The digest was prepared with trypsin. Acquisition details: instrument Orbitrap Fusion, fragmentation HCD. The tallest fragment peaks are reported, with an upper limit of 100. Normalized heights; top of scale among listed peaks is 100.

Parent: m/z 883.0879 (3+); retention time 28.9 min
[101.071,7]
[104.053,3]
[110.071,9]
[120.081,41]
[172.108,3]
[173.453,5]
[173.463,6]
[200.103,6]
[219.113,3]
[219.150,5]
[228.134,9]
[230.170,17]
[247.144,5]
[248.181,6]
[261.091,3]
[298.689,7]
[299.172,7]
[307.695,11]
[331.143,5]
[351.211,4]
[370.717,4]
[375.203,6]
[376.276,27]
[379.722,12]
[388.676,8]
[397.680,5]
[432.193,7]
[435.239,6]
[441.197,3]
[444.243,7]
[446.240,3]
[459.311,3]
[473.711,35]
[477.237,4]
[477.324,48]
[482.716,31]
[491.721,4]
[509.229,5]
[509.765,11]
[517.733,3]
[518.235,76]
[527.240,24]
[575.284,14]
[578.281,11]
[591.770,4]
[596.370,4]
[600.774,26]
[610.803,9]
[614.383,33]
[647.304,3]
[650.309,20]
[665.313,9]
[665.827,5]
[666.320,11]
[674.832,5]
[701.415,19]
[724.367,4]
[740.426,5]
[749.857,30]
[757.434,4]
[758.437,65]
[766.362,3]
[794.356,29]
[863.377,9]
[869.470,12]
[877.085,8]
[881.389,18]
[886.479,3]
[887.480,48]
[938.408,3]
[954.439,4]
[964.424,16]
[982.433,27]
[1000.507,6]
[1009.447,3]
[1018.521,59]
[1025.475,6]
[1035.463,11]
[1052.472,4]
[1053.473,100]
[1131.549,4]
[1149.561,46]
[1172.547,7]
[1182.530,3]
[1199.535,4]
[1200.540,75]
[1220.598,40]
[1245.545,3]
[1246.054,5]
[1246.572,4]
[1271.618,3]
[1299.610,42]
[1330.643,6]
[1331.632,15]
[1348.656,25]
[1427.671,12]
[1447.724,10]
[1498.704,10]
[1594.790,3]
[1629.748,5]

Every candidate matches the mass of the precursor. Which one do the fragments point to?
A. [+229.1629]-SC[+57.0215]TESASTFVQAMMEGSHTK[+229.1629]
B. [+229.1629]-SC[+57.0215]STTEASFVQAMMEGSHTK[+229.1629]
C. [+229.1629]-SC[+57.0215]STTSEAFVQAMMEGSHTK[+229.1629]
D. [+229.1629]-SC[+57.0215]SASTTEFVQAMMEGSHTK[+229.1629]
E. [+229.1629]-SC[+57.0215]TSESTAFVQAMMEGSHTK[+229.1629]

The answer is [+229.1629]-SC[+57.0215]TSESTAFVQAMMEGSHTK[+229.1629], option E. In terms of matched b and y ions, the counts are 30 for A, 30 for B, 31 for C, 28 for D and 33 for E.

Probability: 99%
Fragment ions: 101.071 is imm. Q, 104.053 is imm. M, 110.071 is imm. H, 120.081 is imm. F, 172.108 is internal QA-CO, 200.103 is internal QA, 219.113 is internal AF, 219.150 is internal FV-CO, 228.134 is internal VQ, 230.170 is tag ion, 247.144 is internal FV, 261.091 is internal ME, 298.689 is y3-H2O^2+, 299.172 is internal VQA, 307.695 is y3^2+, 331.143 is internal QAM, 351.211 is y4^2+, 370.717 is y5-H2O^2+, 375.203 is internal FVQ, 376.276 is y1, 379.722 is y5^2+, 435.239 is y6-H2O^2+, 444.243 is y6^2+, 446.240 is internal AFVQ, 459.311 is y2-H2O, 477.237 is b2, 477.324 is y2, 509.765 is y7^2+, 575.284 is y8^2+, 578.281 is b3, 596.370 is y3-H2O, 610.803 is y9^2+, 614.383 is y3, 647.304 is b4-H2O, 665.313 is b4, 665.827 is y10-H2O^2+, 666.320 is y10-NH3^2+, 674.832 is y10^2+, 701.415 is y4, 724.367 is y11^2+, 740.426 is y5-H2O, 758.437 is y5, 766.362 is a5, 794.356 is b5, 863.377 is b6-H2O, 869.470 is y6-H2O, 877.085 is prec-H2O^3+, 881.389 is b6, 887.480 is y6, 954.439 is a7, 964.424 is b7-H2O, 982.433 is b7, 1000.507 is y7-H2O, 1018.521 is y7, 1025.475 is a8, 1035.463 is b8-H2O, 1053.473 is b8, 1131.549 is y8-H2O, 1149.561 is y8, 1172.547 is a9, 1182.530 is b9-H2O, 1200.540 is b9, 1220.598 is y9, 1271.618 is a10, 1299.610 is b10, 1330.643 is y10-H2O, 1331.632 is y10-NH3, 1348.656 is y10, 1427.671 is b11, 1447.724 is y11, 1498.704 is b12, 1594.790 is y12, 1629.748 is b13